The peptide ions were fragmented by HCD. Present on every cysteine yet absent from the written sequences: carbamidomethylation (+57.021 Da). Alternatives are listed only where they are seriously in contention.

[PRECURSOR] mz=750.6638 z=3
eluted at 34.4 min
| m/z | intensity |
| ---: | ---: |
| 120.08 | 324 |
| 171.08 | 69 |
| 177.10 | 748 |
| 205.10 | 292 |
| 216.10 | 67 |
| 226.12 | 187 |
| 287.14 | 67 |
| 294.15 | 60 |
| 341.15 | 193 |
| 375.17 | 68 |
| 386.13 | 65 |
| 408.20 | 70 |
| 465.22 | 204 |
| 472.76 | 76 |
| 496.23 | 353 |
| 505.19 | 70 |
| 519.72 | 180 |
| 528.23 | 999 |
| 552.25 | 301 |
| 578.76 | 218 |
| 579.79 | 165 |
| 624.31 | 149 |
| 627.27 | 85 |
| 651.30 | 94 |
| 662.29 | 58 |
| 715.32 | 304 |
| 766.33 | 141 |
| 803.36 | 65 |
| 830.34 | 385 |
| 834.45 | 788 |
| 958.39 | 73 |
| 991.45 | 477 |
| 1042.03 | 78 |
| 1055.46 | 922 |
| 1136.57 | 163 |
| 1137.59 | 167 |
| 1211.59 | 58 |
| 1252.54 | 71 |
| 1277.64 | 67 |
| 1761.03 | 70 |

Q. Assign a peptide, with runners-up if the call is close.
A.
- GFSTSDNSIANTPQDYSGNM[+15.9949]K [99%]

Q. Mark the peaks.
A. 294.15 -> y2, 408.20 -> y3, 465.22 -> y4, 552.25 -> y5, 715.32 -> y6, 830.34 -> y7, 958.39 -> y8, 1055.46 -> y9, 528.23 -> y9²⁺, 578.76 -> y10²⁺, 205.10 -> b2, 991.45 -> y9-CH4SO, 496.23 -> y9-CH4SO²⁺, 519.72 -> y9-NH3²⁺, 1252.54 -> y11-H2O, 627.27 -> y11-NH3²⁺, 662.29 -> y12-H2O²⁺, 375.17 -> b4-H2O, 177.10 -> a2, 216.10 -> internal NT, 226.12 -> internal PQ, 287.14 -> internal ANT, 341.15 -> internal PQD, 120.08 -> imm. F

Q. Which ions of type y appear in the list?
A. y2, y3, y4, y5, y6, y7, y8, y9 and y10.

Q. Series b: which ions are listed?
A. b2.